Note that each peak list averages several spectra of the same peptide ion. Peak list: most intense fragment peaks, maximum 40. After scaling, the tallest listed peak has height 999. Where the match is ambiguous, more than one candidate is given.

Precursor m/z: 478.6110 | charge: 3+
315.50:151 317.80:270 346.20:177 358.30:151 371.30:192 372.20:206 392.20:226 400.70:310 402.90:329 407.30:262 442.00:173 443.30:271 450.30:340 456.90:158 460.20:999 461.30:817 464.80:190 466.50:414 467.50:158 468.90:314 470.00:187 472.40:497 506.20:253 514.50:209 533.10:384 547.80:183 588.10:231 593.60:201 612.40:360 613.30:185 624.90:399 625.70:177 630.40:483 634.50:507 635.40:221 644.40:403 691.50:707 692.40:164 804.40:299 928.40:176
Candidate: ANALLM[Oxidation]IGQVFLK
Posterior probability: 99%
Calculated mass: 1432.8112 Da | Intensity explained: 50% | Cleavages seen: 9 of 12 | Protein match: Uncharacterized J domain-containing protein C3E7.11c (SPBC3E7.11c, O59731) | Order taken from the database: A1-N2, A3-L4, L5-M6
Annotated peaks: y3 at 407.30 | y4 at 506.20 | y5 at 634.50 | y5++ at 317.80 | y6 at 691.50 | y6++ at 346.20 | y7 at 804.40 | y7++ at 402.90 | y9++ at 533.10 | y11++ at 624.90 | b6 at 630.40 | b7++ at 372.20 | b8++ at 400.70 | b9 at 928.40 | b9++ at 464.80 | b10++ at 514.50 | b11++ at 588.10 | b12++ at 644.40 | y5 M+1 at 635.40 | y6 M+1 at 692.40

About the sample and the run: Sample: Schizosaccharomyces pombe. Fragmented using CID. Fragment masses are of low resolution, good to about 0.5 m/z.